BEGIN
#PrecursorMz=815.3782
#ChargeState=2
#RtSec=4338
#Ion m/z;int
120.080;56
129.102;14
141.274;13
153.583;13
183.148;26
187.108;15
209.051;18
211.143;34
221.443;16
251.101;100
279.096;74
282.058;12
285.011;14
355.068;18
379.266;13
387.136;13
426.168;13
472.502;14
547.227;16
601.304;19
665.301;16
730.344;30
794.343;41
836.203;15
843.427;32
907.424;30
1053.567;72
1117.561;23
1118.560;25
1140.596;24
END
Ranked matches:
#1 DYFSPLIETQM(+15.99)NR (0.99)
Modifications: oxidation on M11
Formula: C71H108N18O24S
Calculated mass: 1628.7505 Da
Intensity explained: 77%
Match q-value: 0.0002
Measured neutral mass: 1628.742 Da
Annotation:
665.301 y5
794.343 y6
907.424 y7
1117.561 y9
279.096 b2
426.168 b3
547.227 y4-NH3
601.304 y5-CH4SO
730.344 y6-CH4SO
843.427 y7-CH4SO
1053.567 y9-CH4SO
1140.596 y10-CH4SO
251.101 a2
183.148 int. PL-CO
211.143 int. PL
120.080 F immonium
1118.560 y9 iso1

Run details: The sample comes from Nitrospira moscoviensis. Conditions of this sample: run type: fraction series; strain: M-1; genome: NZ_CP011801.1; material: cells; medium: NOB mineral salts medium with nitrite; setting: membrane bioreactor, steady state; extract: soluble protein fraction, high pH reversed-phase fractionated; fraction: high pH fraction 5. Digestion: trypsin. Mass spectrometer: Q Exactive.